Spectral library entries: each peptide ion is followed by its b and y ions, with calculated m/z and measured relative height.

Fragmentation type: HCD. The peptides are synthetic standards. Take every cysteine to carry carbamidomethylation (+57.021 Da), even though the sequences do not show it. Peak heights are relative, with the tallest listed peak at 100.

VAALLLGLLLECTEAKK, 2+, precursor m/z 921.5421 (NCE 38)
• mz 147.113 abund 5 [y1]
• mz 171.113 abund 45 [b2]
• mz 242.150 abund 100 [b3]
• mz 275.208 abund 9 [y2]
• mz 346.245 abund 13 [y3]
• mz 355.234 abund 51 [b4]
• mz 468.318 abund 23 [b5]
• mz 475.287 abund 7 [y4]
• mz 576.335 abund 12 [y5]
• mz 581.402 abund 6 [b6]
• mz 638.424 abund 10 [b7]
• mz 736.366 abund 22 [y6]
• mz 751.508 abund 4 [b8]
• mz 865.408 abund 20 [y7]
• mz 978.492 abund 24 [y8]
• mz 1091.577 abund 22 [y9]
• mz 1204.661 abund 8 [y10]
• mz 1261.682 abund 44 [y11]
• mz 1374.766 abund 24 [y12]
• mz 1487.850 abund 8 [y13]

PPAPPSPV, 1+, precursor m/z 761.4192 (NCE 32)
• mz 195.113 abund 4 [b2]
• mz 215.139 abund 7 [y2]
• mz 266.150 abund 8 [b3]
• mz 302.171 abund 2 [y3]
• mz 363.203 abund 13 [b4]
• mz 399.224 abund 5 [y4]
• mz 496.277 abund 100 [y5]
• mz 547.287 abund 14 [b6]
• mz 567.314 abund 4 [y6]
• mz 664.366 abund 6 [y7]

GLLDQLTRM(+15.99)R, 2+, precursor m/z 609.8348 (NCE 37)
• mz 171.113 abund 92 [b2]
• mz 175.119 abund 100 [y1]
• mz 284.197 abund 38 [b3]
• mz 322.154 abund 12 [y2]
• mz 399.224 abund 25 [b4]
• mz 410.727 abund 96 [y6^2+]
• mz 468.240 abund 8 [y7^2+]
• mz 524.782 abund 12 [y8^2+]
• mz 527.282 abund 17 [b5]
• mz 640.366 abund 12 [b6]
• mz 897.515 abund 38 [b8]

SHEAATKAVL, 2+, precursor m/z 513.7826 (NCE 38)
• mz 132.102 abund 4 [y1]
• mz 225.098 abund 100 [b2]
• mz 231.170 abund 8 [y2]
• mz 354.141 abund 33 [b3]
• mz 363.182 abund 2 [b7^2+]
• mz 398.701 abund 15 [b8^2+]
• mz 425.178 abund 18 [b4]
• mz 430.302 abund 4 [y4]
• mz 448.235 abund 3 [b9^2+]
• mz 470.267 abund 3 [y9^2+]
• mz 496.215 abund 22 [b5]
• mz 531.350 abund 2 [y5]
• mz 597.263 abund 18 [b6]
• mz 602.387 abund 1 [y6]
• mz 673.424 abund 3 [y7]
• mz 725.358 abund 6 [b7]
• mz 796.395 abund 6 [b8]
• mz 802.467 abund 2 [y8]

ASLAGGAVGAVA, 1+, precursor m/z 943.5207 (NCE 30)
• mz 457.241 abund 73 [b6]
• mz 528.278 abund 85 [b7]
• mz 627.346 abund 89 [b8]
• mz 684.367 abund 56 [b9]
• mz 755.405 abund 100 [b10]
• mz 854.473 abund 33 [b11]

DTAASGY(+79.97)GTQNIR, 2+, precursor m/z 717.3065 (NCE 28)
• mz 175.119 abund 11 [y1]
• mz 217.082 abund 11 [b2]
• mz 288.119 abund 39 [b3]
• mz 288.203 abund 9 [y2]
• mz 359.156 abund 18 [b4]
• mz 402.246 abund 7 [y3]
• mz 446.188 abund 11 [b5]
• mz 494.716 abund 9 [y8^2+]
• mz 530.305 abund 7 [y4]
• mz 538.232 abund 24 [y9^2+]
• mz 573.751 abund 19 [y10^2+]
• mz 609.269 abund 9 [y11^2+]
• mz 631.352 abund 7 [y5]
• mz 688.374 abund 33 [y6]
• mz 931.403 abund 16 [y7]
• mz 988.425 abund 58 [y8]
• mz 1075.457 abund 100 [y9]
• mz 1146.494 abund 35 [y10]
• mz 1217.531 abund 7 [y11]

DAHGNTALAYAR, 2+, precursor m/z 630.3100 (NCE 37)
• mz 175.119 abund 21 [y1]
• mz 187.071 abund 1 [b2]
• mz 246.156 abund 5 [y2]
• mz 324.130 abund 33 [b3]
• mz 381.152 abund 9 [b4]
• mz 409.219 abund 7 [y3]
• mz 480.257 abund 13 [y4]
• mz 495.195 abund 4 [b5]
• mz 537.278 abund 32 [y10^2+]
• mz 572.797 abund 2 [y11^2+]
• mz 593.341 abund 13 [y5]
• mz 596.242 abund 2 [b6]
• mz 664.378 abund 18 [y6]
• mz 667.279 abund 3 [b7]
• mz 765.425 abund 20 [y7]
• mz 780.363 abund 3 [b8]
• mz 851.401 abund 3 [b9]
• mz 879.468 abund 27 [y8]
• mz 936.490 abund 100 [y9]
• mz 1073.549 abund 3 [y10]

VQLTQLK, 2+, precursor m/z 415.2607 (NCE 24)
• mz 147.113 abund 3 [y1]
• mz 228.134 abund 47 [b2]
• mz 260.197 abund 6 [y2]
• mz 341.218 abund 3 [b3]
• mz 365.727 abund 7 [y6^2+]
• mz 388.255 abund 4 [y3]
• mz 489.303 abund 20 [y4]
• mz 602.387 abund 100 [y5]
• mz 730.446 abund 19 [y6]

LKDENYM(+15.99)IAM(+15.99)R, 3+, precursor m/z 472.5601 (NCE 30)
• mz 175.119 abund 18 [y1]
• mz 197.099 abund 2 [y3^2+]
• mz 242.186 abund 8 [b2]
• mz 253.641 abund 5 [y4^2+]
• mz 322.154 abund 16 [y2]
• mz 327.159 abund 3 [y5^2+]
• mz 357.213 abund 6 [b3]
• mz 382.185 abund 6 [b6^2+]
• mz 393.191 abund 93 [y3]
• mz 408.691 abund 8 [y6^2+]
• mz 486.256 abund 3 [b4]
• mz 506.276 abund 100 [y4]
• mz 600.299 abund 25 [b5]
• mz 651.794 abund 9 [y10^2+]
• mz 653.311 abund 23 [y5]
• mz 763.362 abund 35 [b6]
• mz 816.374 abund 2 [y6]
• mz 910.398 abund 9 [b7]
• mz 930.417 abund 2 [y7]